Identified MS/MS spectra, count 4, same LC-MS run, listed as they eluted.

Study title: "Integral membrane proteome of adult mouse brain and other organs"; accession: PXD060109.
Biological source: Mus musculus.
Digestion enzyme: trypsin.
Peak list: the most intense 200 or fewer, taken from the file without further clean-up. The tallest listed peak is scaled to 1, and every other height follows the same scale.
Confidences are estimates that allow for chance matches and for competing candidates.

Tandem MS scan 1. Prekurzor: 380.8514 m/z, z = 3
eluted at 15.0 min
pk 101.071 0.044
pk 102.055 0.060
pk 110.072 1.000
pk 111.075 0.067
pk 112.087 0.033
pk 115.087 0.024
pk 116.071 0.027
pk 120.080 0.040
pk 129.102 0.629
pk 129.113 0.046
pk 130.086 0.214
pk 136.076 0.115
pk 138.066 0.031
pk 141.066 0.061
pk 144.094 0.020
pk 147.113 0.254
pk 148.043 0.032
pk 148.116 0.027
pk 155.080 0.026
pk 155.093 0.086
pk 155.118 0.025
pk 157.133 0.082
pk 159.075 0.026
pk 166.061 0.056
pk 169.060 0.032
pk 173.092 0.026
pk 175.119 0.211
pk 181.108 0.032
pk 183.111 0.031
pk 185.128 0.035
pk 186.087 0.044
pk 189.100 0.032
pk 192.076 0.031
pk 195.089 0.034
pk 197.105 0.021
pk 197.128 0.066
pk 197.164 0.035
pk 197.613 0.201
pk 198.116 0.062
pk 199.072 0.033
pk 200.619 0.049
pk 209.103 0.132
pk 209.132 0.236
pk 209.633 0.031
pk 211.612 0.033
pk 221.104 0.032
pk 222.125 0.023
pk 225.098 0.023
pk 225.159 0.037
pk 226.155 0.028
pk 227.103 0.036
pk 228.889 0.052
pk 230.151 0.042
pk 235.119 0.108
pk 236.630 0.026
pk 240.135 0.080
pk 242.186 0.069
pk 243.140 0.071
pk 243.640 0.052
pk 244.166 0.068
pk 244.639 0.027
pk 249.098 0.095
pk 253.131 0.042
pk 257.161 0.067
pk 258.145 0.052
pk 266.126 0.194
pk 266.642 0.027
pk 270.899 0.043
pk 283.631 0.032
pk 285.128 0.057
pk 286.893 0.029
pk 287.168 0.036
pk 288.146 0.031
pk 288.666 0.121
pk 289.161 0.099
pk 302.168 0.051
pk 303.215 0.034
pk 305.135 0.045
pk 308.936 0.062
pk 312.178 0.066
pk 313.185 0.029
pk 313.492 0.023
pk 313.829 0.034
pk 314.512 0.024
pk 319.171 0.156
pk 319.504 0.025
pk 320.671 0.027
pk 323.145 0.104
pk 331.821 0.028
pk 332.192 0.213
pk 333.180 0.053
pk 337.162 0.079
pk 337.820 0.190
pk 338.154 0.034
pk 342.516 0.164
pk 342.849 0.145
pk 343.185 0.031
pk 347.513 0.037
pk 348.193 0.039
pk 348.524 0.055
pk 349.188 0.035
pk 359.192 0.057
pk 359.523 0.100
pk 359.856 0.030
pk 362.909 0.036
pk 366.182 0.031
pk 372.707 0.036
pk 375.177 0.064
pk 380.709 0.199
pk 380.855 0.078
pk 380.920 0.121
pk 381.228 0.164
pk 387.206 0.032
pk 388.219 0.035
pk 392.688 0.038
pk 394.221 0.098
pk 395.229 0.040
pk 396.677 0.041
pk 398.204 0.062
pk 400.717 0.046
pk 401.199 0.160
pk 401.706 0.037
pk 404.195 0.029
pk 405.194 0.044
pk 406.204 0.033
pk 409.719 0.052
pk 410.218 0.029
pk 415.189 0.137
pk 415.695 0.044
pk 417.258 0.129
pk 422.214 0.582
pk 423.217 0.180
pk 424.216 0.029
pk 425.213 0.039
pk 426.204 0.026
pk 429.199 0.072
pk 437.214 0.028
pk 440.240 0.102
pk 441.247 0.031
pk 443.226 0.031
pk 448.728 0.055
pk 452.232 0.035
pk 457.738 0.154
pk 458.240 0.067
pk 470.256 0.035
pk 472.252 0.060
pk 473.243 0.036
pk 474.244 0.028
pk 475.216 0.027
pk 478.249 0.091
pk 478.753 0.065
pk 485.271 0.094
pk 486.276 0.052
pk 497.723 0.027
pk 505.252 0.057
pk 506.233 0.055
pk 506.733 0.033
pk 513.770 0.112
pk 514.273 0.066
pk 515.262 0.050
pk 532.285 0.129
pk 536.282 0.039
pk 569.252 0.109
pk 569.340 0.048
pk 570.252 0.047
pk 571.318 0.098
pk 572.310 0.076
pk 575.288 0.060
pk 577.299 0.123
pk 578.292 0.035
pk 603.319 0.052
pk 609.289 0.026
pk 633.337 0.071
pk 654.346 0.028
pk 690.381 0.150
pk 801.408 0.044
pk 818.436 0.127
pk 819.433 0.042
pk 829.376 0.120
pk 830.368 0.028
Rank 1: HGPHHPEMAK 95%
Formula: C49H73N17O13S | Monoisotopic mass: 1139.5294 Da | Protein's organism: Mus musculus | Order not shown by the fragments: H1-G2, P6-E7, M8-A9
Assignments: [(102.06, "imm E"), (110.07, "imm H"), (111.08, "imm H isotope"), (129.10, "y1-H2O"), (130.09, "y1-NH3"), (147.11, "y1"), (148.12, "y1 isotope"), (195.09, "b2"), (283.63, "b5²⁺"), (288.15, "y5²⁺"), (349.19, "y3"), (375.18, "p-NH3³⁺"), (396.68, "b7²⁺"), (425.21, "y7²⁺"), (429.20, "b4"), (497.72, "b9²⁺"), (575.29, "y5")]
Probably mixed in: IAHQLHQHR (3+), giving y1 175.12, b2 185.13, y2 312.18, y3 440.24, y4 577.30, y5 690.38, y6 818.44

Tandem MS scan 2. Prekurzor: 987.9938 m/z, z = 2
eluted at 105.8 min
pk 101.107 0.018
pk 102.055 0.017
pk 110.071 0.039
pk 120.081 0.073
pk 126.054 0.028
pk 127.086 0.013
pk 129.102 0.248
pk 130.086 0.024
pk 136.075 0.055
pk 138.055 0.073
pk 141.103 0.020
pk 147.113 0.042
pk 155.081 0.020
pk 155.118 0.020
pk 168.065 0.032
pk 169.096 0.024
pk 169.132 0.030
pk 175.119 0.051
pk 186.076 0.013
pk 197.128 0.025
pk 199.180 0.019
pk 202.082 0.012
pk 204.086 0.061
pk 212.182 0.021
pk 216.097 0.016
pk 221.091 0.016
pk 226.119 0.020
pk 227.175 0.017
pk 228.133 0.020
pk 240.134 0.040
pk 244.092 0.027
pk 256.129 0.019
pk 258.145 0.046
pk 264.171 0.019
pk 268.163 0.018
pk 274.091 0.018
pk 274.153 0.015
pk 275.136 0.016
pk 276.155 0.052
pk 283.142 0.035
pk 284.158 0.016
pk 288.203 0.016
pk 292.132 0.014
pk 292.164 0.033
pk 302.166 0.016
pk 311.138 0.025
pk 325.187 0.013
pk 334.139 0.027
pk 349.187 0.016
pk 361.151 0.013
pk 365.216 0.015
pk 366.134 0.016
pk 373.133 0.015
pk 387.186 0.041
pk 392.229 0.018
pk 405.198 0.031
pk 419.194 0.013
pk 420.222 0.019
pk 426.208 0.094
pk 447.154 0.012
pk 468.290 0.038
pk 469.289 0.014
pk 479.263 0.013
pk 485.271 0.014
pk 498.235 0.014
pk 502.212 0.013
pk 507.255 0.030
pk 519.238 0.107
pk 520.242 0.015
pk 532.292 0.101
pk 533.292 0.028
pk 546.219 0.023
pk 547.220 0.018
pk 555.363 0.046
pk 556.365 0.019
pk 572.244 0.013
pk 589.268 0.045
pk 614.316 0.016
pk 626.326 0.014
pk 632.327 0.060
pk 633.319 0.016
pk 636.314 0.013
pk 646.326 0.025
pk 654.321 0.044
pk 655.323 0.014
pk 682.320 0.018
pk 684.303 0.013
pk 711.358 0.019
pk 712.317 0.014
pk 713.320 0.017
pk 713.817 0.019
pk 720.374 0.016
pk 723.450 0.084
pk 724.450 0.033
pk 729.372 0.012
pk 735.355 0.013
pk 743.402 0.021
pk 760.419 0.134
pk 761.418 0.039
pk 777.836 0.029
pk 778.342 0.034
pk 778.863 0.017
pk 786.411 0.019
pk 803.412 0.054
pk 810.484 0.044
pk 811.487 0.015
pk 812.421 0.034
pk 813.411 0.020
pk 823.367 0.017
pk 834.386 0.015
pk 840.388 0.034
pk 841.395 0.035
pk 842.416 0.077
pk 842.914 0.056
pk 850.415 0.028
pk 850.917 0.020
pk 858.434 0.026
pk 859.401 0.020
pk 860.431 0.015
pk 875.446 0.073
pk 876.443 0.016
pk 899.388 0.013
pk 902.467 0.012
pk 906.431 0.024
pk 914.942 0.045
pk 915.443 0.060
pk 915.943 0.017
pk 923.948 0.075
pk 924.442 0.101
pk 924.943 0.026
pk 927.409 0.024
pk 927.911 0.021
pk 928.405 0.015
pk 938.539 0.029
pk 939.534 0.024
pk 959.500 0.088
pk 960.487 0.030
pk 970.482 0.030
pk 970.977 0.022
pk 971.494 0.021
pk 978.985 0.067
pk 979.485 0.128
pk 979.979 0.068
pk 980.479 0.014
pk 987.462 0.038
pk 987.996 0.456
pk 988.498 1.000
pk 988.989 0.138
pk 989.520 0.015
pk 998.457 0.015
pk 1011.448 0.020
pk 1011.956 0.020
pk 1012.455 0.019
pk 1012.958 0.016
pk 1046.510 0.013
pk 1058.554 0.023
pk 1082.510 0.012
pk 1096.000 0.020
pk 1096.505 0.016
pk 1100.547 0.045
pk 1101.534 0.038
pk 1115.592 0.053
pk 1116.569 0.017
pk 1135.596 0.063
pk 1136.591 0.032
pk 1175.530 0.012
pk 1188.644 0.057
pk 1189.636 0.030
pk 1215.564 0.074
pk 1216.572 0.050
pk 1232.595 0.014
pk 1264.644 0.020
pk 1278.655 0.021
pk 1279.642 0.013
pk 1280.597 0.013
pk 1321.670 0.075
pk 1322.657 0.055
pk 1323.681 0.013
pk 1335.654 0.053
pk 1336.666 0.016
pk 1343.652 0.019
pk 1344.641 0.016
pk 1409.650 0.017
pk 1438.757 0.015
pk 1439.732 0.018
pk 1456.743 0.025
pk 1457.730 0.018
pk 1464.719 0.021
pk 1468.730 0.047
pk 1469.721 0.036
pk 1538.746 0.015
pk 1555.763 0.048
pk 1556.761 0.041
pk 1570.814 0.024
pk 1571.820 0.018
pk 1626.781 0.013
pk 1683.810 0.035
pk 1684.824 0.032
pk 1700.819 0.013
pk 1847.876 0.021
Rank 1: KYGASFGEFIDKLNEEK 99%
Formula: C90H135N21O29 | Monoisotopic mass: 1973.9735 Da | Protein's organism: Mus musculus | Order not shown by the fragments: F9-I10
Assignments: [(101.11, "a1"), (102.06, "imm E"), (120.08, "imm F"), (129.10, "y1-H2O"), (130.09, "y1-NH3"), (136.08, "imm Y"), (147.11, "y1"), (216.10, "int GAS"), (221.09, "int YG"), (228.13, "int LN"), (244.09, "int NE"), (258.15, "y2-H2O"), (264.17, "a2"), (274.15, "b2-H2O"), (275.14, "b2-NH3"), (276.16, "y2"), (292.13, "int YGA"), (292.16, "b2"), (334.14, "int FGE"), (349.19, "b3"), (373.13, "int NEE"), (387.19, "y3-H2O"), (392.23, "a4"), (405.20, "y3"), (420.22, "b4"), (479.26, "a5"), (485.27, "int KLNE"), (502.21, "y4-NH3"), (507.26, "b5"), (519.24, "y4"), (520.24, "y4 isotope"), (614.32, "y5-H2O"), (626.33, "a6"), (632.33, "y5"), (636.31, "b6-H2O"), (654.32, "b6"), (655.32, "b6 isotope"), (720.37, "b13-NH3²⁺"), (743.40, "y6-NH3"), (760.42, "y6"), (761.42, "y6 isotope"), (823.37, "b8-NH3"), (840.39, "b8"), (841.40, "b8 isotope"), (842.42, "y15²⁺"), (842.91, "y15²⁺ isotope"), (850.42, "b15²⁺"), (850.92, "b15²⁺ isotope"), (858.43, "y7-NH3"), (875.45, "y7"), (876.44, "y7 isotope"), (906.43, "b16-NH3²⁺"), (914.94, "b16²⁺"), (915.44, "y16-NH3²⁺"), (915.94, "y16-NH3²⁺ isotope"), (923.95, "y16²⁺"), (924.44, "y16²⁺ isotope"), (924.94, "y16²⁺ 2nd isotope"), (978.99, "p-H2O²⁺"), (979.49, "p-NH3²⁺"), (979.98, "p-NH3²⁺ isotope"), (980.48, "p-NH3²⁺ 2nd isotope"), (988.00, "p²⁺"), (988.50, "p²⁺ isotope"), (1100.55, "b10"), (1135.60, "y9"), (1136.59, "y9 isotope"), (1215.56, "b11"), (1216.57, "b11 isotope"), (1264.64, "y10"), (1321.67, "y11"), (1343.65, "b12"), (1438.76, "b13-H2O"), (1439.73, "b13-NH3"), (1456.74, "b13"), (1468.73, "y12"), (1469.72, "y12 isotope"), (1538.75, "y13-NH3"), (1555.76, "y13"), (1556.76, "y13 isotope"), (1626.78, "y14"), (1683.81, "y15"), (1684.82, "y15 isotope")]

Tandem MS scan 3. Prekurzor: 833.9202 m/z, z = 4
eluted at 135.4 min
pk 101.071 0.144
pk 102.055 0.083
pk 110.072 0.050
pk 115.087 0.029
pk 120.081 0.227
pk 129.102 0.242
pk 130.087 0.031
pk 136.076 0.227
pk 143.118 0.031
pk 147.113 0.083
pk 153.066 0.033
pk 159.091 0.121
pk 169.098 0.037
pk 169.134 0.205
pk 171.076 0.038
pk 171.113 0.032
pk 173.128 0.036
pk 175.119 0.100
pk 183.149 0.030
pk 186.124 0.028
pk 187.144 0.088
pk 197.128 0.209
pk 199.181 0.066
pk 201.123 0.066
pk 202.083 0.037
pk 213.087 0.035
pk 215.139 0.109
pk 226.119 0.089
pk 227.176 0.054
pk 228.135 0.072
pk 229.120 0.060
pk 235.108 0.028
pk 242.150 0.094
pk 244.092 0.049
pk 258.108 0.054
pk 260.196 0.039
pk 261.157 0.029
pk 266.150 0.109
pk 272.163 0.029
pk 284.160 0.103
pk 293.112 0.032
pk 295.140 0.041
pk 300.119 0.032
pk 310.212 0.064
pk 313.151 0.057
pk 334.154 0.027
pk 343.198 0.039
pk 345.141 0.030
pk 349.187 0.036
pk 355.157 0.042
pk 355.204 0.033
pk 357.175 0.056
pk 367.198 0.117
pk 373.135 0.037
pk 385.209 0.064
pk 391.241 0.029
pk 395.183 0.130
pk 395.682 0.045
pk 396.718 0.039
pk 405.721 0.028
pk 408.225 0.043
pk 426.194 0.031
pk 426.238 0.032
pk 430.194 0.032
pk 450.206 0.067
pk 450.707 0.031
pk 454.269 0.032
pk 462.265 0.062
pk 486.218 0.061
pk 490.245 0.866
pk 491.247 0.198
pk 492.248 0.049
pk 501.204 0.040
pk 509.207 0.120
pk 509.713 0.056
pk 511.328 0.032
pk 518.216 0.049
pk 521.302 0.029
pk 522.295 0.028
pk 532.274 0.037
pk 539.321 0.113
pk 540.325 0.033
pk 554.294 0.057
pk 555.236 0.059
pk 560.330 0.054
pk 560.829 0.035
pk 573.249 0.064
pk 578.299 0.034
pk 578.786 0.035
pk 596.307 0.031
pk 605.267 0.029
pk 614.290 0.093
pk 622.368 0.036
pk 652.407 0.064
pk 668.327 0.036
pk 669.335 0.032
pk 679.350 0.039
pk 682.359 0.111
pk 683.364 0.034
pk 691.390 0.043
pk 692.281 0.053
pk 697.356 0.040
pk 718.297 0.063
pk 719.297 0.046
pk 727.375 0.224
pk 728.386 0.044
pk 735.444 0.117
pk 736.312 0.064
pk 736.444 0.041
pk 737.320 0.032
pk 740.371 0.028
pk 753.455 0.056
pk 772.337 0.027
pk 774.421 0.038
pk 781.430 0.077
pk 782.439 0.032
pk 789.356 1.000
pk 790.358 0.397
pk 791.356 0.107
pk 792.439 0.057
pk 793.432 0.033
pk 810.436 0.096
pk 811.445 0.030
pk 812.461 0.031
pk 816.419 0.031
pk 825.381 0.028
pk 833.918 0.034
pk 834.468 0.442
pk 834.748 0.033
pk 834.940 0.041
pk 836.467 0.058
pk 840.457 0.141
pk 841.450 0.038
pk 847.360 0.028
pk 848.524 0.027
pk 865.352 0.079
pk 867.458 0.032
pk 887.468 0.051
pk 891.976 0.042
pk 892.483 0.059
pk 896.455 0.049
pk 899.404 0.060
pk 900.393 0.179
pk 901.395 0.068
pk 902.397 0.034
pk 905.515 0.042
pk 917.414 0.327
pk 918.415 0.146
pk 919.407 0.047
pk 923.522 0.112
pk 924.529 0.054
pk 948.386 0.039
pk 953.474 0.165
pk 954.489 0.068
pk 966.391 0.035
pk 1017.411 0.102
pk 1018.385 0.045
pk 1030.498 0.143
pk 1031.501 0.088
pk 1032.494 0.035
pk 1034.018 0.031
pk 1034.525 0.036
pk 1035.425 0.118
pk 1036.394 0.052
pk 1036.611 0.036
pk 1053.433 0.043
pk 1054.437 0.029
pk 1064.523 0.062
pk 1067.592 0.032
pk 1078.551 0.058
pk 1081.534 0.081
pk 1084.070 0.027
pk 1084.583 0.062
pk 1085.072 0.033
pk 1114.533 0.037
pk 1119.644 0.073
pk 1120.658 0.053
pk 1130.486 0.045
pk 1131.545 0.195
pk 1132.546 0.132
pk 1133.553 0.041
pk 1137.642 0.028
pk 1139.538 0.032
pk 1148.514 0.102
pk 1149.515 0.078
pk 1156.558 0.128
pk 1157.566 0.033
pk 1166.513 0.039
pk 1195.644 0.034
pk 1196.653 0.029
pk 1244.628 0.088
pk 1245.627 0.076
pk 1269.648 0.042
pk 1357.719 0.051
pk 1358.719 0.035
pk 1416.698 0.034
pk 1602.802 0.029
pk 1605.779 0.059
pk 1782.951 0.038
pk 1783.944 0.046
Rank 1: LDQESYETSIPVSTPAGSLLLTIQPSDPMSR 99%
Formula: C144H234N36O52S | Monoisotopic mass: 3331.6494 Da | Protein's organism: Mus musculus | Order not shown by the fragments: L1-D2, P11-T14, P15-L19, P25-S26, P28-S30
Assignments: [(101.07, "imm Q"), (102.06, "imm E"), (136.08, "imm Y"), (169.10, "int PA"), (169.13, "int PV-CO"), (175.12, "y1"), (187.14, "int LT-CO"), (197.13, "int PV"), (199.18, "int LL-CO"), (201.12, "a2"), (213.09, "int DP"), (215.14, "int LT"), (226.12, "int QP"), (227.18, "int LL"), (229.12, "b2"), (242.15, "int IQ"), (244.09, "int DQ"), (258.11, "int QE"), (266.15, "int PVS-H2O"), (284.16, "int PVS"), (293.11, "int YE"), (295.14, "int QPS-H2O"), (300.12, "int PSD"), (310.21, "int IPV"), (313.15, "int QPS"), (343.20, "int TIQ"), (345.14, "int QES"), (357.18, "b3"), (373.14, "int DQE"), (385.21, "int PVST"), (395.18, "y7²⁺"), (395.68, "y7²⁺ isotope"), (450.21, "y8-H2O²⁺"), (450.71, "y8-H2O²⁺ isotope"), (486.22, "b4"), (490.25, "y4"), (491.25, "y4 isotope"), (492.25, "y4 2nd isotope"), (539.32, "int PAGSLL"), (540.33, "int PAGSLL isotope"), (555.24, "b5-H2O"), (573.25, "b5"), (605.27, "y5"), (679.35, "y12²⁺"), (718.30, "b6-H2O"), (719.30, "b6-H2O isotope"), (727.38, "y13-NH3²⁺"), (736.31, "b6"), (737.32, "b6 isotope"), (772.34, "y7-NH3"), (789.36, "y7"), (790.36, "y7 isotope"), (791.36, "y7 2nd isotope"), (833.92, "p⁴⁺"), (847.36, "b7-H2O"), (865.35, "b7"), (891.98, "y17²⁺"), (892.48, "y17²⁺ isotope"), (899.40, "y8-H2O"), (900.39, "y8-NH3"), (901.40, "y8-NH3 isotope"), (902.40, "y8-NH3 2nd isotope"), (917.41, "y8"), (918.42, "y8 isotope"), (948.39, "b8-H2O"), (966.39, "b8"), (1030.50, "y9"), (1031.50, "y9 isotope"), (1035.43, "b9-H2O"), (1036.39, "b9-NH3"), (1053.43, "b9"), (1054.44, "b9 isotope"), (1084.07, "y21²⁺"), (1114.53, "y10-NH3"), (1131.55, "y10"), (1132.55, "y10 isotope"), (1133.55, "y10 2nd isotope"), (1148.51, "b10-H2O"), (1149.52, "b10-H2O isotope"), (1166.51, "b10"), (1244.63, "y11"), (1245.63, "y11 isotope"), (1357.72, "y12"), (1358.72, "y12 isotope"), (1782.95, "y17"), (1783.94, "y17 isotope")]

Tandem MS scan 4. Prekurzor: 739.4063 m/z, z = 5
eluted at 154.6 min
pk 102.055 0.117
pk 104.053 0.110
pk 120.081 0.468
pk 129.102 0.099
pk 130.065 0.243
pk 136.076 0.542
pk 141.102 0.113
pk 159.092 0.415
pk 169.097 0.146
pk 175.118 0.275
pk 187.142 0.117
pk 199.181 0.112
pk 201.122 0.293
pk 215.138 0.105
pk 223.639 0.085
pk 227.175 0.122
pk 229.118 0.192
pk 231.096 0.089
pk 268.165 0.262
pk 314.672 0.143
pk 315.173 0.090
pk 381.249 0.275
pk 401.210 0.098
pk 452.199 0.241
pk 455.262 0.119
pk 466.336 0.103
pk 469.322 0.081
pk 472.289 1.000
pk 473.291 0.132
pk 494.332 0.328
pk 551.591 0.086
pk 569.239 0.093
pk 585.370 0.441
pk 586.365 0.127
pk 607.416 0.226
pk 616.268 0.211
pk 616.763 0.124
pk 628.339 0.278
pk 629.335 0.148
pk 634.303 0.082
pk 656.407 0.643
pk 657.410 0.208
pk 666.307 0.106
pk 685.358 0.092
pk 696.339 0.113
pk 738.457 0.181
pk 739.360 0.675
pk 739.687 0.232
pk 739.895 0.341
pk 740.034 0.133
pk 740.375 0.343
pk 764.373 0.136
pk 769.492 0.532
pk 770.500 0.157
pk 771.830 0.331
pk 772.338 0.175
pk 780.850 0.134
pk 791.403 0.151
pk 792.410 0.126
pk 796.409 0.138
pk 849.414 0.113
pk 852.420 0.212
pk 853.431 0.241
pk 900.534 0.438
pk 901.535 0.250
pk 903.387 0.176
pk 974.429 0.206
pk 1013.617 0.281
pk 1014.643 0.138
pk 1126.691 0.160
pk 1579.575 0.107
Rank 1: LTHTSTM(+15.99)DAQEVETIWTILPAVILIMIALPSLR 90%
Formula: C167H278N40O49S2 | Monoisotopic mass: 3691.9933 Da | Protein's organism: Mus musculus | Order not shown by the fragments: L1-T2, H3-D8, Q10-E11, V12-T14, I15-I23, P30-L32
Assignments: [(102.06, "imm E"), (104.05, "imm M"), (141.10, "int PA-CO"), (159.09, "imm W"), (169.10, "int PA"), (175.12, "y1"), (187.14, "a2"), (199.18, "int IL-CO"), (201.12, "int SL"), (215.14, "b2"), (227.18, "int IL"), (229.12, "int EV"), (231.10, "int ET"), (268.17, "int PAV"), (381.25, "int LPAV"), (452.20, "b8²⁺"), (455.26, "y4-NH3"), (472.29, "y4"), (473.29, "y4 isotope"), (494.33, "int PAVIL"), (585.37, "y5"), (607.42, "int PAVILI"), (616.27, "b11²⁺"), (656.41, "y6"), (657.41, "y6 isotope"), (769.49, "y7"), (770.50, "y7 isotope"), (771.83, "b14-H2O²⁺"), (772.34, "b14-H2O²⁺ isotope"), (780.85, "b14²⁺"), (900.53, "y8"), (901.54, "y8 isotope"), (903.39, "b8"), (974.43, "b9"), (1013.62, "y9"), (1126.69, "y10")]